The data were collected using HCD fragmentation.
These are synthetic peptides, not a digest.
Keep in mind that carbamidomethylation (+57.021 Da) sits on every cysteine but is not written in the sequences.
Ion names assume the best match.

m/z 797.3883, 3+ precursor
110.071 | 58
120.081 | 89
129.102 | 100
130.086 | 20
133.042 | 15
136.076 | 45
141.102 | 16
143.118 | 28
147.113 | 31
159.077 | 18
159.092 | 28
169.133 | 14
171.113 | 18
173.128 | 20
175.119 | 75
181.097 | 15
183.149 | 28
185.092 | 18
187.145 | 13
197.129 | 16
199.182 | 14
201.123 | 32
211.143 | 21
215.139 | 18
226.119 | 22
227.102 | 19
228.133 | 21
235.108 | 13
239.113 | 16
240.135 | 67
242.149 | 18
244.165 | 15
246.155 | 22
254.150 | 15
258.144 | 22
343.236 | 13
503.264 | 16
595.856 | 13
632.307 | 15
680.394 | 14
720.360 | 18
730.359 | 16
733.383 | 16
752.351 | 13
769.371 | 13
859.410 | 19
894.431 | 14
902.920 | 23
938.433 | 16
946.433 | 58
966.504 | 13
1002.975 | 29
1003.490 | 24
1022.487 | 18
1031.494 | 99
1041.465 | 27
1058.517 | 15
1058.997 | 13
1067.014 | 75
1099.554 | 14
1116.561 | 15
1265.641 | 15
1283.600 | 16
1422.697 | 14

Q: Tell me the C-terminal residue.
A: R = arginine.

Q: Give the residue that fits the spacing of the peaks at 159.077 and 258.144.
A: The gap amounts to 99.067; the matching residue is valine (V) at residue mass 99.068.

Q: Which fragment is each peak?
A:
immonium H: 110.071
immonium F: 120.081
int(VA-CO): 143.118
b2: 159.077
int(VA): 171.113
int(TV-CO): 173.128
y1: 175.119
int(TV): 201.123
int(VAG): 228.133
b3-H2O: 240.135
int(AGL): 242.149
y2: 246.155
b3: 258.144
y4: 503.264
y5: 632.307
y12(2+): 720.360
y6: 769.371
y14(2+): 859.410
y15(2+): 902.920
y16(2+): 946.433
y17(2+): 1002.975
y18-H2O(2+): 1022.487
y18(2+): 1031.494
y9: 1041.465
y19-NH3(2+): 1058.517
y19(2+): 1067.014
y20(2+): 1116.561
y11: 1283.600
y12-NH3: 1422.697

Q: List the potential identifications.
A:
1. GTVAGLSSMFRELGQSHEQEAR - confident, 99%